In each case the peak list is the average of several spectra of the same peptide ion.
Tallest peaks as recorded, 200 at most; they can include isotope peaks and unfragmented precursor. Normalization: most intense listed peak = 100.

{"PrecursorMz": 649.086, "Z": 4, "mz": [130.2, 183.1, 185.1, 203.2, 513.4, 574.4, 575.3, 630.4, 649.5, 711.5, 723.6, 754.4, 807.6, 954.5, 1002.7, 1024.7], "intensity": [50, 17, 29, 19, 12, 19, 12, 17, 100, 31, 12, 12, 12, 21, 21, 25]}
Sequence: MANLC[Carbamidomethyl]VVSSHTVNGVAELHSNILK [probable, 90%]
Modified residues: carbamidomethylation on C5
Molecular formula: C110H185N33O35S2
Intensity explained: 38%
Order not shown by the fragments: M1-A2, N3-C5, V6-V15, A16-L18, S20-K24
Fragment matches:
* 711.5 = y6
* 185.1 = b2-H2O
* 1024.7 = y9
* 1002.7 = y19^2+
* 203.2 = b2
* 574.4 = y5
* 807.6 = y15-H2O^2+ or y7-NH3

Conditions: This one is from Zea mays. The technique used to fragment the peptides was HCD. Expect fragment mass errors of up to 0.5 m/z.